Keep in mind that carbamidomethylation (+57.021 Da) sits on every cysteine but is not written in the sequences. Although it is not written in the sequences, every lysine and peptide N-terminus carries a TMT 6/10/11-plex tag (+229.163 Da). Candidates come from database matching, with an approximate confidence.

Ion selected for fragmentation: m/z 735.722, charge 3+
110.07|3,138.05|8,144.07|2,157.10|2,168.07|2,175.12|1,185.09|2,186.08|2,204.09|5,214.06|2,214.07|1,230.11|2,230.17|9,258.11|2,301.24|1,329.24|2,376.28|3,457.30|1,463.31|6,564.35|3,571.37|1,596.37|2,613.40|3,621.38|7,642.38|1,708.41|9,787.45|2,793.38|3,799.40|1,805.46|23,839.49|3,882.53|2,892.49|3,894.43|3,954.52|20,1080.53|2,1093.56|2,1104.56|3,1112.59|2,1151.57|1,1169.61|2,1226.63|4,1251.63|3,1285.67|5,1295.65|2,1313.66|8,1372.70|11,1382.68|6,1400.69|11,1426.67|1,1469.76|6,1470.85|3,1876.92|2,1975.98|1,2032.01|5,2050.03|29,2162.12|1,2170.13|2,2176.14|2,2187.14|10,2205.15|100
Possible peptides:
* VQRPEDASGGSSPSGTSK [high, 99%]
Chemical formula: C85[13C]8H155N25[15N]2O34 | Explained intensity: 69% | Protein: Ena/VASP-like protein (EVL, Q9UI08) | Location: 235-252 | Organism: Homo sapiens | Observed mass: 2204.144 Da
Annotated peaks: tag ion (230.17), a1 (301.24), b1 (329.24), y1 (376.28), b2 (457.30), y2 (463.31), y3 (564.35), b3-NH3 (596.37), b3 (613.40), y4 (621.38), y5 (708.41), y6-H2O (787.45), y6 (805.46), b5 (839.49), y7 (892.49), b6 (954.52), y10 (1093.56), b8 (1112.59), b9 (1169.61), b10 (1226.63), y12 (1251.63), a11 (1285.67), b11-H2O (1295.65), b11 (1313.66), a12 (1372.70), b12-H2O (1382.68), b12 (1400.69), y17 (1876.92), parent (2205.15)

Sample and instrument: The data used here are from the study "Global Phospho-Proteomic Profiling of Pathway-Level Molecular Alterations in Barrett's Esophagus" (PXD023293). The sample was obtained from Homo sapiens. Sample conditions: material: esophageal biopsy; multiplexed: Barrett's esophagus, paired adjacent normal and non-Barrett's control biopsies. Digest: trypsin. MS instrument: Q Exactive HF-X. Fragments with a clear isotope pattern were recalculated as singly charged ions.